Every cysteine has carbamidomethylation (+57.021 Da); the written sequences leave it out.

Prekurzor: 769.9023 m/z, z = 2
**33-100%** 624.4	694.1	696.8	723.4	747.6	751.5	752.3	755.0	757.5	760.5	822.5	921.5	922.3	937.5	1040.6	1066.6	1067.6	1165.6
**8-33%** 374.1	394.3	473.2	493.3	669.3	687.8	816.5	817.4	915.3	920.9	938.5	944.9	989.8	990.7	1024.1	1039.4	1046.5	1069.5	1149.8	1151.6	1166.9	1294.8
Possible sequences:
* FPEVEDVVMVNVR(+6.02) [high]
PTMs: a heavy SILAC label on R13
Precursor error: -0.4 ppm
Matched intensity: 41%
Protein: Eukaryotic translation initiation factor 2 subunit 1 (EIF2S1, P05198)
Location: 13-25
Protein's organism: Homo sapiens
Fragment matches: 394.3 y3, 493.3 y4, 624.4 y5, 723.4 y6, 822.5 y7, 937.5 y8, 1066.6 y9, 1165.6 y10, 1294.8 y11, 374.1 b3, 473.2 b4, 816.5 b7, 915.3 b8, 1046.5 b9, 938.5 y8 13C, 1067.6 y9 13C

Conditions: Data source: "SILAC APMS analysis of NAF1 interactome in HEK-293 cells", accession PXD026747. The sample material stems from Homo sapiens. The peptides result from digestion with trypsin. Acquisition instrument: LTQ Orbitrap Elite. Fragment tolerance: 0.5 m/z.